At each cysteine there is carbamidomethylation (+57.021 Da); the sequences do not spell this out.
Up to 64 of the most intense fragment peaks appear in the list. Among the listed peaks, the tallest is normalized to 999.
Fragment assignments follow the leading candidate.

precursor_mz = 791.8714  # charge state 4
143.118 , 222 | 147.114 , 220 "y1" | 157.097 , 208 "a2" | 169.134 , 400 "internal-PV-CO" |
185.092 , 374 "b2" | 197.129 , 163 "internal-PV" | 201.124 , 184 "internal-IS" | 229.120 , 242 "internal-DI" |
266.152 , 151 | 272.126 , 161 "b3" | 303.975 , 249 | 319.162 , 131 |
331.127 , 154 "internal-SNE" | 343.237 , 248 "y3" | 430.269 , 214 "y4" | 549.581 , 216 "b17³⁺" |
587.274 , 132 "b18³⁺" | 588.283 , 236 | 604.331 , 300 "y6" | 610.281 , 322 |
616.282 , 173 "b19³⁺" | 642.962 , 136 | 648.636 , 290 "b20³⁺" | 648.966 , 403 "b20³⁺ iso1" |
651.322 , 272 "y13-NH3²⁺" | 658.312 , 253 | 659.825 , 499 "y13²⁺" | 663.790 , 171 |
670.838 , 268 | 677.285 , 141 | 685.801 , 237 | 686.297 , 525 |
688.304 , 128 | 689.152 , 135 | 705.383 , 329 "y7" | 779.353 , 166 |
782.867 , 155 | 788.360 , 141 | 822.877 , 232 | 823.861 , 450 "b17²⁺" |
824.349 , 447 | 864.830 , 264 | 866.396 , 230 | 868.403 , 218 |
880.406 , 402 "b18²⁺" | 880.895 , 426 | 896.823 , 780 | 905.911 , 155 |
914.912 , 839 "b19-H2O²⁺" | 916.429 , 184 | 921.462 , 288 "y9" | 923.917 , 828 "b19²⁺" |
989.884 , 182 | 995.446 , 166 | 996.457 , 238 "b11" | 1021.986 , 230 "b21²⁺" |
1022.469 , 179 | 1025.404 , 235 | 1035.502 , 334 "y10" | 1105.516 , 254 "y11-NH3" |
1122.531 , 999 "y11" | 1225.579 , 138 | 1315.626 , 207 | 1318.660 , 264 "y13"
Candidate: SPSPSSPAAVN(+0.98)HHSSSDISPVSNESTSSSPVK [0.70]; something else [0.30]

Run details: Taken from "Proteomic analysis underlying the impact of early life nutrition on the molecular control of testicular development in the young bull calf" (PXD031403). In terms of species, the sample is from Bos taurus. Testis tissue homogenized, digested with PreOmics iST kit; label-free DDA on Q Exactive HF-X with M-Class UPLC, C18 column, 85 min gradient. Recorded for this sample: material: testes parenchyma. The proteins were cleaved with trypsin. The peptide ions were fragmented by HCD.